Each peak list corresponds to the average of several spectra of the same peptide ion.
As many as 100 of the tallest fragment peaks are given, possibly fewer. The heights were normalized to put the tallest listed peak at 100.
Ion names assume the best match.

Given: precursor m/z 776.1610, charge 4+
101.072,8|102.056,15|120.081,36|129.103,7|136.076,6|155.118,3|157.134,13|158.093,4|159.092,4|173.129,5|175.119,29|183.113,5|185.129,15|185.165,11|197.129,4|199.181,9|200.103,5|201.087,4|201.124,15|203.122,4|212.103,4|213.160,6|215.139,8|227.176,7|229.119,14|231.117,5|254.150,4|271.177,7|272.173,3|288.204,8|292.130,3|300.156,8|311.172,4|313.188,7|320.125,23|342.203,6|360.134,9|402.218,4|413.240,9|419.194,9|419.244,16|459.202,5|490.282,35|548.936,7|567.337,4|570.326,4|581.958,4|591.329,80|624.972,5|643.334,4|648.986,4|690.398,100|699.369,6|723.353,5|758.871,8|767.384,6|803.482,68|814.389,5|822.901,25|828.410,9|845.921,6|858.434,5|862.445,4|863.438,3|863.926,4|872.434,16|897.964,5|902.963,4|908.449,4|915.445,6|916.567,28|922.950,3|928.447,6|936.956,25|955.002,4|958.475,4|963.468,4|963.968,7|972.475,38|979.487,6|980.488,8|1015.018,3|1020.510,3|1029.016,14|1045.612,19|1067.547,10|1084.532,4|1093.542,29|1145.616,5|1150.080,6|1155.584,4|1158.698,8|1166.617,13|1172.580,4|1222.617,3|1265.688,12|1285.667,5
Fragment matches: 101.072 = Q immonium; 102.056 = E immonium; 157.134 = a2; 158.093 = y1-NH3; 173.129 = internal VT-CO; 175.119 = y1; 183.113 = internal VT-H2O; 185.129 = b2; 185.165 = internal IV-CO; 199.181 = internal II-CO; 200.103 = internal AQ; 201.087 = internal EA; 201.124 = internal VT; 213.160 = internal IV; 227.176 = internal II; 229.119 = internal VE; 271.177 = y2-NH3; 288.204 = y2; 300.156 = internal VEA; 313.188 = b3; 360.134 = internal C(+57.02)AQ; 402.218 = y3-NH3; 413.240 = internal VEAL; 419.244 = y3; 459.202 = internal C(+57.02)AQV; 490.282 = y4; 548.936 = b14 3+; 570.326 = b5; 581.958 = b15 3+; 591.329 = y5; 624.972 = b16 3+; 643.334 = b11 2+; 690.398 = y6; 699.369 = b6; 723.353 = b12 2+; 758.871 = b13 2+; 803.482 = y7; 814.389 = b14-NH3 2+; 822.901 = b14 2+; 828.410 = b7; 863.926 = b15-NH3 2+; 872.434 = b15 2+; 915.445 = b8; 916.567 = y8; 928.447 = b16-NH3 2+; 936.956 = b16 2+; 963.468 = b17-H2O 2+; 963.968 = b17-NH3 2+; 972.475 = b17 2+; 1020.510 = b18-NH3 2+; 1029.016 = b18 2+; 1045.612 = y9; 1084.532 = b19-H2O 2+; 1093.542 = b19 2+; 1150.080 = b20 2+; 1158.698 = y10; 1172.580 = b10; 1285.667 = b11
Proposed peptide: LAQKEEESKELC(+57.02)AQVEALEIIVTAMLR - very high, 99%
PTMs: carbamidomethylation on C12
Calculated monoisotopic mass: 3100.6148 Da
Explained intensity: 77%
Bonds covered: 23 of 26
From protein: Anti-adapter protein IraP (iraP, P0AAN9)
Species: Escherichia coli
Order not fixed by the main ion series: L1-A2, K4-E5, K9-E10

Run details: Source organism: Escherichia coli. These are HCD spectra.